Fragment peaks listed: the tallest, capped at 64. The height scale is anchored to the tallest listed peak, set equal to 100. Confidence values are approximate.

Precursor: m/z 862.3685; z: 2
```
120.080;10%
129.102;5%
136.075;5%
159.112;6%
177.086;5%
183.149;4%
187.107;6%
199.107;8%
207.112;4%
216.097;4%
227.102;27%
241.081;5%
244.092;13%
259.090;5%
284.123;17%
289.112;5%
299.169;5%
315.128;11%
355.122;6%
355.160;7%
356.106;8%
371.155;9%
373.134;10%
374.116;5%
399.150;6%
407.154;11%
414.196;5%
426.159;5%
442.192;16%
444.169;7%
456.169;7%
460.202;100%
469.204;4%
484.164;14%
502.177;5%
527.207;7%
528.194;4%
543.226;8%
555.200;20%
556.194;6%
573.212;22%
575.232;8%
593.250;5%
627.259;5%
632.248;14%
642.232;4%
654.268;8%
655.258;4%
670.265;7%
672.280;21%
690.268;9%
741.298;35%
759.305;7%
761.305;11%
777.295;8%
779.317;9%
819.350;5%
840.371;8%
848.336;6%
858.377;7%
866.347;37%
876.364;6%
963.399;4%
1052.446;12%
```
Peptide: EEDQAVSVSFGDPEGAS, about even; alternatively EEDQAVSVSFGDPEGSA, about even
Peak assignments under the best match: Imm-F (120.080); internal VS-CO (159.112); y2 (177.086); internal VS (187.107); internal PE-CO (199.107); y3-H2O (216.097); internal PE (227.102); b2-H2O (241.081); internal DQ (244.092); b2 (259.090); internal PEG (284.123); internal QAV (299.169); internal DQA (315.128); internal EDQ-H2O (355.122); internal PEGA (355.160); b3-H2O (356.106); internal EDQ (373.134); b3 (374.116); internal GDPE (399.150); internal SFGD (407.154); internal DQAV (414.196); y5-H2O (442.192); internal EDQA (444.169); y5 (460.202); b4-H2O (484.164); b4 (502.177); b5-H2O (555.200); b5 (573.212); y6 (575.232); y7 (632.248); b6-H2O (654.268); b6-NH3 (655.258); b6 (672.280); b7-H2O (741.298); b7 (759.305); y8-H2O (761.305); y8 (779.317); b8-H2O (840.371); y9-H2O (848.336); b8 (858.377); y9 (866.347); y11 (1052.446)

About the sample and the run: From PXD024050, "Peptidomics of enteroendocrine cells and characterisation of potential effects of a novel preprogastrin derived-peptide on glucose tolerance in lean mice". Taxonomy: Mus musculus. Note that the peptides were measured with no protease digestion. Instrument: Q Exactive.